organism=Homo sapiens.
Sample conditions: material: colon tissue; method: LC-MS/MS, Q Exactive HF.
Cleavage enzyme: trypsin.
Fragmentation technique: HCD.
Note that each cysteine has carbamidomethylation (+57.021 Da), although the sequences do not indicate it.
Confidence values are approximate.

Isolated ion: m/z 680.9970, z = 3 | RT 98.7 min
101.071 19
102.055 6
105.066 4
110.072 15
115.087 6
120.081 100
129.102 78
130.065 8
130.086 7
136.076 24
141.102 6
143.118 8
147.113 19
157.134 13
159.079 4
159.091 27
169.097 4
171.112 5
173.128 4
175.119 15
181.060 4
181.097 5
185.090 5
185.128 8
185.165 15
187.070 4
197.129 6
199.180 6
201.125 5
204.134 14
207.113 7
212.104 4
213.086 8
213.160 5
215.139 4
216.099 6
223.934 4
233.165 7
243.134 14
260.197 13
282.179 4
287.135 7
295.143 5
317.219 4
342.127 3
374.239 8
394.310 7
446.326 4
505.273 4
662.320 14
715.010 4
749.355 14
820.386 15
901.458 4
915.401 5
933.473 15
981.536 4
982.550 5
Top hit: FSWAQGTDTILADEMGLGK with an M+1 precursor
Confidence: 90%
Also possible: -
PTMs: none
Molecular formula: C90H138N22O30S
Calculated mass: 2038.9670 Da
Intensity explained: 54%
Neutral mass: 2039.969 Da (M+1 peak)
Order not fixed by the main ion series: F1-I10, D13-E14
Ions assigned: 101.07 -> immonium Q, 102.06 -> immonium E, 120.08 -> immonium F, 129.10 -> y1-H2O+, 130.09 -> y1-NH3+, 147.11 -> y1+, 159.09 -> immonium W, 204.13 -> y2+, 207.11 -> a2+, 287.14 -> internal-QGT, 317.22 -> y3+, 374.24 -> y4+, 505.27 -> y5+, 749.36 -> y7+, 820.39 -> y8+, 933.47 -> y9+